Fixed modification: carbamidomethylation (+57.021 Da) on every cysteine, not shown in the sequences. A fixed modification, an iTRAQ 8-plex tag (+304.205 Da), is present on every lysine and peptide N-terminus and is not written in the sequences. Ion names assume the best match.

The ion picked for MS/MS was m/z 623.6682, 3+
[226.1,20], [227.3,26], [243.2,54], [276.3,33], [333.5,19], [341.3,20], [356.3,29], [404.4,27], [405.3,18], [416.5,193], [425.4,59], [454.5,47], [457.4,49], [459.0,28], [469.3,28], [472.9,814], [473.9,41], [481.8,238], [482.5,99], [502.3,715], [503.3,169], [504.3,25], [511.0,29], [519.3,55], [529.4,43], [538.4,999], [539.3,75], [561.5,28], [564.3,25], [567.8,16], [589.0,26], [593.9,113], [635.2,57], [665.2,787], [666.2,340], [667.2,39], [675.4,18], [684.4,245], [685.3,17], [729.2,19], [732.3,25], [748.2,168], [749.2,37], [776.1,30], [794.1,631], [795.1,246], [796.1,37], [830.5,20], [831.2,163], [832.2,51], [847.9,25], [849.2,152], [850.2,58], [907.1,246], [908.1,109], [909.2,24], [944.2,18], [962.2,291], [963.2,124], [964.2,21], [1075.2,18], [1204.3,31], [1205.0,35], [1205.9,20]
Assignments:
m/z 665.2: y(5)
m/z 794.1: y(6)
m/z 907.1: y(7)
m/z 635.2: b(4)
m/z 748.2: b(5)
m/z 849.2: b(6)
m/z 962.2: b(7)
m/z 481.8: b(7)^2
m/z 538.4: b(8)^2
m/z 1204.3: b(9)
m/z 684.4: b(10)^2
m/z 847.9: b(13)^2
m/z 776.1: y(6)-18
m/z 831.2: b(6)-18
m/z 472.9: b(7)-18^2
m/z 593.9: b(9)-18^2
m/z 666.2: y(5) isotope
m/z 749.2: b(5) isotope
m/z 795.1: y(6) isotope
m/z 832.2: b(6)-18 isotope
m/z 850.2: b(6) isotope
m/z 908.1: y(7) isotope
m/z 963.2: b(7) isotope
What it could be: {"GSDALTLLEYPETR": "secure"}
Mods: only the fixed ones
Molecular formula: C75[13C]7H133N20[15N]O28
Bond coverage: 8 of 13
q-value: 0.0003
Protein match: CDK5 regulatory subunit-associated protein 3 (Cdk5rap3, Q9JLH7)
Protein positions: 335-348
Measured neutral mass: 1867.983 Da
Order not shown by the fragments: G1-A4, P11-T13

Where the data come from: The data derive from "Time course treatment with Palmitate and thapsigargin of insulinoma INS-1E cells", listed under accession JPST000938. In terms of species, the sample is from Rattus rattus. Sample details: material: INS-1E insulinoma cells; strain: INS-1E. Proteolysis: trypsin. Recorded with CID fragmentation (instrument: LTQ Orbitrap Velos). MS2 resolution: low (0.5 m/z tolerance).